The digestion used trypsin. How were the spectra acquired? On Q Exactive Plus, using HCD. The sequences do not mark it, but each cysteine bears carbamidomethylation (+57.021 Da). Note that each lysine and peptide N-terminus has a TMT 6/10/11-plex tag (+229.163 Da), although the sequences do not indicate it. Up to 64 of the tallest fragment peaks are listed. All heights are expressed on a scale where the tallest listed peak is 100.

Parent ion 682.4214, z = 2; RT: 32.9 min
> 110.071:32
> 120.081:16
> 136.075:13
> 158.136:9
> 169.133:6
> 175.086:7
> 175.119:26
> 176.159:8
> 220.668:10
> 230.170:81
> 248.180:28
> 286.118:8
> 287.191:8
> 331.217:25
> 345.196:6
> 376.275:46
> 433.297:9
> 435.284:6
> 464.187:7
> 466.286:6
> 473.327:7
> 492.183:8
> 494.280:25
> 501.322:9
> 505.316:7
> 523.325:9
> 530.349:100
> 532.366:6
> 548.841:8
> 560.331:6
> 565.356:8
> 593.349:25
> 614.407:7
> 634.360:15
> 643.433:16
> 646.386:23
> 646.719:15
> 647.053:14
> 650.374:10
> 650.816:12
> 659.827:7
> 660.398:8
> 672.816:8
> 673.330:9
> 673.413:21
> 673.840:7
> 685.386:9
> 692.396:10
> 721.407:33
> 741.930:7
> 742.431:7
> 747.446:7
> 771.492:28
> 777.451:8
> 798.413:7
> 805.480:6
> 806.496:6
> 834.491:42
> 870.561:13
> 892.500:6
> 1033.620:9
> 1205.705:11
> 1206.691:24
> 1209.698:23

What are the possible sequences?
TYVGALPGK
Probability correct: 99%

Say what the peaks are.
530.349 [y3]; 230.170 [whole tag]; 376.275 [y1]; 834.491 [b6]; 721.407 [b5]; 771.492 [y6]; 494.280 [b2]; 593.349 [b3]; 331.217 [b1]; 673.413 [precursor-H2O^2+]; 643.433 [y4]; 870.561 [y7]; 136.075 [imm(Y)]; 650.374 [b4]; 1033.620 [y8]; 433.297 [y2]; 565.356 [a3]; 466.286 [a2]; 806.496 [a6]

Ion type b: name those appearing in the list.
b1, b2, b3, b4, b5 and b6.

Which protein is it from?
Lon protease (lon, A0ABX6NC79), residues 409 to 417.

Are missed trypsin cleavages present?
No.

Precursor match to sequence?
The expected m/z is 682.4211, making the error +0.4 ppm.